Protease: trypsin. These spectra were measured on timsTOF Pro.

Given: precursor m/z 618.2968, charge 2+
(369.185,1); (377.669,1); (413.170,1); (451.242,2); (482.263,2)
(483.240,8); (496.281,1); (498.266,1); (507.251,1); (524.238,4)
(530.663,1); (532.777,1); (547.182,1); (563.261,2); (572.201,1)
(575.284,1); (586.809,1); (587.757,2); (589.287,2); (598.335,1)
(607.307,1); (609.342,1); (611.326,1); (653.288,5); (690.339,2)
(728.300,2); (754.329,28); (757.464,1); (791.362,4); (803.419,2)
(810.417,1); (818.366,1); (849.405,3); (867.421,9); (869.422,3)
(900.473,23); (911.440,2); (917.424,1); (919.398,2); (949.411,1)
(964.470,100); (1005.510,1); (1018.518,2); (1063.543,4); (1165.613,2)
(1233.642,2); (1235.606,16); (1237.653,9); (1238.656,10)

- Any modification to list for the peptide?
  Yes - oxidation on M9.

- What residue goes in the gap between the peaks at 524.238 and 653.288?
  The spacing comes out at 129.050. That corresponds to glutamate (E), residue mass 129.043.

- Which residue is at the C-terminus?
  K = lysine.

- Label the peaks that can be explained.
  y6 2+ = 377.669, b5 = 482.263, y4 = 524.238, y5-CH4SO = 589.287, y5 = 653.288, y6 = 754.329, y7-CH4SO = 803.419, y7-H2O = 849.405, y7 = 867.421, y8-CH4SO = 900.473, y8 = 964.470, y9 = 1063.543

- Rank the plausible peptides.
  GDVPLTETM(+15.99)EK - 99%

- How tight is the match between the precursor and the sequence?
  theoretical_mz=618.2948; error=+3.2 ppm.